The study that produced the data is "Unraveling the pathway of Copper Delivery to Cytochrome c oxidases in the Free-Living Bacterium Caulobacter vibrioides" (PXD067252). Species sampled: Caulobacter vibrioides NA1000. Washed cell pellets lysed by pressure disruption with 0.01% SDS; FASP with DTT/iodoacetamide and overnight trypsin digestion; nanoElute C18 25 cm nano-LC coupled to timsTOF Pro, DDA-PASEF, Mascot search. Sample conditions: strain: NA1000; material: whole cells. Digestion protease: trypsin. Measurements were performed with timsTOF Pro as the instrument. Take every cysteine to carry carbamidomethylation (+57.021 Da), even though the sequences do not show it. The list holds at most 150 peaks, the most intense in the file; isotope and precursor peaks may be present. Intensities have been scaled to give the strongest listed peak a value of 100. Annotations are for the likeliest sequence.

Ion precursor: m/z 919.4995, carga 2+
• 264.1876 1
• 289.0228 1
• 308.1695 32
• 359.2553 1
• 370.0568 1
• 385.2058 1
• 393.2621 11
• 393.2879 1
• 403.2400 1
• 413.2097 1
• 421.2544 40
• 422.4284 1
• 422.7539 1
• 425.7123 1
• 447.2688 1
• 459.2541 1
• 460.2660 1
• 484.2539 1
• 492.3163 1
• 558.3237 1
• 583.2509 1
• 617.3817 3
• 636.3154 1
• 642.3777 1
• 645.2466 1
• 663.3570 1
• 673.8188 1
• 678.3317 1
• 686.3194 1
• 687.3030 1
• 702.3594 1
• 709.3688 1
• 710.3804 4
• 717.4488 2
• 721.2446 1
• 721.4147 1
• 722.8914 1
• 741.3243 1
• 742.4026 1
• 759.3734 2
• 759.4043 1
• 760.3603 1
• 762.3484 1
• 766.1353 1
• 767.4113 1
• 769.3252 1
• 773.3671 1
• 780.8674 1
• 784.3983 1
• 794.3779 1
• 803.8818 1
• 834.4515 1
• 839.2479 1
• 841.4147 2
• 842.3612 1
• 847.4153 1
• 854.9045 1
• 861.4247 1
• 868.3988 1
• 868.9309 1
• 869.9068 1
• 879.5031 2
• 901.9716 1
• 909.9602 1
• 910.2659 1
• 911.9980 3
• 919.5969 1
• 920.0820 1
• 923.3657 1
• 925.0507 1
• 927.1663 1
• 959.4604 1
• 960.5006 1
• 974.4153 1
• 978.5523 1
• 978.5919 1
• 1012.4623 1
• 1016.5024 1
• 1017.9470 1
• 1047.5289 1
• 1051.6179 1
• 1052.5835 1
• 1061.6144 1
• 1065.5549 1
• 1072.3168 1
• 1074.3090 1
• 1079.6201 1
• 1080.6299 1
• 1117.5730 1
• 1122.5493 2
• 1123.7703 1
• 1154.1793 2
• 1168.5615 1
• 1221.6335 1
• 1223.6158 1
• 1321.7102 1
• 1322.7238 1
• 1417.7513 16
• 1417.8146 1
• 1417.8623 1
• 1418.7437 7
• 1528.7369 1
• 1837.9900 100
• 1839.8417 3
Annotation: 1837.9900 precursor, 421.2544 b4, 308.1695 b3, 1417.7513 y13, 393.2621 a4, 1418.7437 y13 13C, 617.3817 b6, 1122.5493 y10, 759.3734 y7, 879.5031 b8, 403.2400 b4-H2O, 558.3237 PVVYV internal, 709.3688 y13^2, 834.4515 y15^2, 702.3594 y6, 1321.7102 b13, 1061.6144 b10-H2O, 1080.6299 b10 13C, 1221.6335 y11, 447.2688 HIPV internal, 1079.6201 b10, 1322.7238 b13 13C, 978.5919 b9
Best hit: LGHIPVVYVTGNADQVR
Assignment confidence: 0.90
Not ruled out: none
Mods: none | Elemental formula: C82H132N24O24 | Calculated monoisotopic mass: 1836.9846 Da | Error: -0.1 ppm | Matched intensity: 74% | Organism: Caulobacter vibrioides | Neutral mass: 1836.984 Da